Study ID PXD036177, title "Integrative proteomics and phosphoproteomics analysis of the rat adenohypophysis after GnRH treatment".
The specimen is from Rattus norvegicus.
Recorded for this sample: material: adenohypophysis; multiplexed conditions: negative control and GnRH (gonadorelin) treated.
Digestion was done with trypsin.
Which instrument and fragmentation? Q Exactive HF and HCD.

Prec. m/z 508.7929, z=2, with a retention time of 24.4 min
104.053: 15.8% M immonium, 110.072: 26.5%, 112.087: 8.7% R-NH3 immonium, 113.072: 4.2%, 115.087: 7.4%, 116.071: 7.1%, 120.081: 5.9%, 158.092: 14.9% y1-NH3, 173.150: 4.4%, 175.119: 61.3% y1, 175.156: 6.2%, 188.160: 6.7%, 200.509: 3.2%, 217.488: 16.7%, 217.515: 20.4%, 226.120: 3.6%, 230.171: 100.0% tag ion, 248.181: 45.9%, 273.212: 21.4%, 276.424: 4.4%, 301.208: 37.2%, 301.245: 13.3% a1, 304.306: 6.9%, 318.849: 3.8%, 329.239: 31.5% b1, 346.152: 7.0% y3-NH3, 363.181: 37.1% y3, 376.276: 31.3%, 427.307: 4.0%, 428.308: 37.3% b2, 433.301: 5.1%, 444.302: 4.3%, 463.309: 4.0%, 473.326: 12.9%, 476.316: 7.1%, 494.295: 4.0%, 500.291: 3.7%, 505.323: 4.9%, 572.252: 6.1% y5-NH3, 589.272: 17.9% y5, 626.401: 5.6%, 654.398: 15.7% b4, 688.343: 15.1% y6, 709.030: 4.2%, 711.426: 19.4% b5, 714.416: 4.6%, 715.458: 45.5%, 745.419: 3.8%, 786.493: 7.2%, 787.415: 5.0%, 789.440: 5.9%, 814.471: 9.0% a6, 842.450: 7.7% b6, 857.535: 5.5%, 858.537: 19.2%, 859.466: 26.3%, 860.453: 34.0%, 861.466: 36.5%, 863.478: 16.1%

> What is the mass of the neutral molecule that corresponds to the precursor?
1015.571 Da, i.e. (m/z − 1.00728) × 2.

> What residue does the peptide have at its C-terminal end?
Arginine [R].

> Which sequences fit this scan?
[+229.1629]-VVPEGMR [98%]

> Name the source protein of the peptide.
Complement C3 (C3, P01026), residues 931 to 937.

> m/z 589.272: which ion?
The peak at m/z 589.272 is y5: the last 5 residues (PEGMR), charge 1+.

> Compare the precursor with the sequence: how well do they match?
That is an error of +2.5 ppm, since the calculated m/z is 508.7916.